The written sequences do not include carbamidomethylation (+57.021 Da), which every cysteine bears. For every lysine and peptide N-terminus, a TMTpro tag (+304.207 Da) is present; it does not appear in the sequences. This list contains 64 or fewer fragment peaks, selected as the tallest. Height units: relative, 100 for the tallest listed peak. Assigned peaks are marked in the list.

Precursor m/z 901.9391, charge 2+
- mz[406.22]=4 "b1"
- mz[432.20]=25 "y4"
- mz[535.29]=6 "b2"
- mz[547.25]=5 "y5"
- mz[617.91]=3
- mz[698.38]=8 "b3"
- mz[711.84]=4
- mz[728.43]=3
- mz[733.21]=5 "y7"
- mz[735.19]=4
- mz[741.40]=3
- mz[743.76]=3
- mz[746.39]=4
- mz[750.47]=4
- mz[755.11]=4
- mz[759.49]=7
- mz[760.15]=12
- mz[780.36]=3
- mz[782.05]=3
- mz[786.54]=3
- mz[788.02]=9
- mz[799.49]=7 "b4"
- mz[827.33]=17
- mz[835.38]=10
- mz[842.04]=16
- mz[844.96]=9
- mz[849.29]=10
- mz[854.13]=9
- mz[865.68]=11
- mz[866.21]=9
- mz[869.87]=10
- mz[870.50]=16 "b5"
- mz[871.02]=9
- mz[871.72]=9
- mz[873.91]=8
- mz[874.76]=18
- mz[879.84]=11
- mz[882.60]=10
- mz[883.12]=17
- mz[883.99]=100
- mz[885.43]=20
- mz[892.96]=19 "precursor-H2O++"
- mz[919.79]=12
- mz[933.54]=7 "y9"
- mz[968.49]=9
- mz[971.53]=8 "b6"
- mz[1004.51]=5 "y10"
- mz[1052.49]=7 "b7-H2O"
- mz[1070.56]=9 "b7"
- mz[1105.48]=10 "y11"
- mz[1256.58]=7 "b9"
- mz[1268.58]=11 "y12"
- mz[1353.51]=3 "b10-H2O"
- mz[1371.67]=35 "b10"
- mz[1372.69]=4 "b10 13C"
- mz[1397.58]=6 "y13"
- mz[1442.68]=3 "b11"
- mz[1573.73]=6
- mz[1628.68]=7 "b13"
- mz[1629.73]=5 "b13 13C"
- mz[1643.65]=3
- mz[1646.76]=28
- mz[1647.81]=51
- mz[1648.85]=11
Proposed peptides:
1. TEYTATVGEDAGER: 0.99
Monoisotopic mass: 1801.8655 Da
Mass error: -1.0 ppm
Share of listed intensity explained: 31%
Bond coverage: 11 of 13
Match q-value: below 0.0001
Protein: Ring canal kelch-like protein (KY5_0169, A0A291Q108)
Location: 304-317
Organism: Streptomyces formicae
Stretches of unproven order: G8-E9, G12-E13

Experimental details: The origin of the sample is Streptomyces formicae. Sample conditions: material: whole-cell biomass; medium: SFM agar; time: 5 days growth. The protease here was trypsin. Instrument: Orbitrap Eclipse; fragmentation: CID. Low-resolution MS/MS; allow 0.5 m/z on fragment masses.